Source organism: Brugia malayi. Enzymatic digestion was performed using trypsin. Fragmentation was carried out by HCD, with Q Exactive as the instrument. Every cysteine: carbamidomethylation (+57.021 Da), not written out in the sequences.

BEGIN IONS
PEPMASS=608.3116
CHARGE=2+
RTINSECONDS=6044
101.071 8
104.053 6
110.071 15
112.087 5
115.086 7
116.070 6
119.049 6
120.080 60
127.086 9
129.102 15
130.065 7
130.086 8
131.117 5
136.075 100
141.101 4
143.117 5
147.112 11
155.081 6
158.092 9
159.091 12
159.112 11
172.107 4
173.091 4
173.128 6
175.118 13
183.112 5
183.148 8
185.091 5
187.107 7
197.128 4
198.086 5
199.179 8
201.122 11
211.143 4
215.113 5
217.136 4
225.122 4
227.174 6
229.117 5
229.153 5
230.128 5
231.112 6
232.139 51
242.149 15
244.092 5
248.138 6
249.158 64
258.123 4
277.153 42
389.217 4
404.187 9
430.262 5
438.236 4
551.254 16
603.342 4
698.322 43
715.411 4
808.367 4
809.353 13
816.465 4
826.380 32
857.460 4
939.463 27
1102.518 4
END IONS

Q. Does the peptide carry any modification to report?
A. None.

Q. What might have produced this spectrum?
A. {"LYIQFFGDGR": "99%"}

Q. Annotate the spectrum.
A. 175.118 = y1, 232.139 = y2, 404.187 = y4, 551.254 = y5, 698.322 = y6, 826.380 = y7, 939.463 = y8, 1102.518 = y9, 277.153 = b2, 158.092 = y1-NH3, 215.113 = y2-NH3, 808.367 = y7-H2O, 809.353 = y7-NH3, 249.158 = a2, 242.149 = internal-IQ, 389.217 = internal-IQF, 101.071 = imm(Q), 112.087 = imm(R-NH3), 120.080 = imm(F), 136.075 = imm(Y)